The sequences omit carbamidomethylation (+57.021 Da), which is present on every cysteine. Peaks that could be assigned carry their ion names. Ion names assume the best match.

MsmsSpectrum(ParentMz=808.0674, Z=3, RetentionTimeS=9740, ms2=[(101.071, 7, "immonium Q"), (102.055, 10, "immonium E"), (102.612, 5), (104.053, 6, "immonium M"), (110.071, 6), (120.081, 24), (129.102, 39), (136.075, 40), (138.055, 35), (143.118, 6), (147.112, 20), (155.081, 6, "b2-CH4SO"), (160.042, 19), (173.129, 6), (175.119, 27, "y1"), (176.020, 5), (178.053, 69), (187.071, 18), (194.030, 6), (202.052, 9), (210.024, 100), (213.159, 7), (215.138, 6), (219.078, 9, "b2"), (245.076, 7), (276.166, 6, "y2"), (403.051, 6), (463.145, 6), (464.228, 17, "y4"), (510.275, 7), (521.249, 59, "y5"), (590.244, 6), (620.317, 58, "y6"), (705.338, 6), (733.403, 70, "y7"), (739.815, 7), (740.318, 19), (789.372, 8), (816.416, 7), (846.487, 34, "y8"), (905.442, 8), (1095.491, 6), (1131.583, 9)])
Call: AM[Oxidation]QDAEVSKSDIGEVILVGGMTR, probability 90%
Monoisotopic mass: 2421.1880 Da; Backbone bonds with an ion: 8 of 22; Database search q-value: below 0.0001; Neutral mass: 2421.180 Da

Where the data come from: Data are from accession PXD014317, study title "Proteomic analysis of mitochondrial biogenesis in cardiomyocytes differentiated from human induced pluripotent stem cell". The study's record names Homo sapiens and Mus musculus. Sample details: material: heart; time: adult (90 days); extract: mitochondria-enriched protein extract. The digesting enzyme was trypsin. Instrument for these spectra: Q Exactive.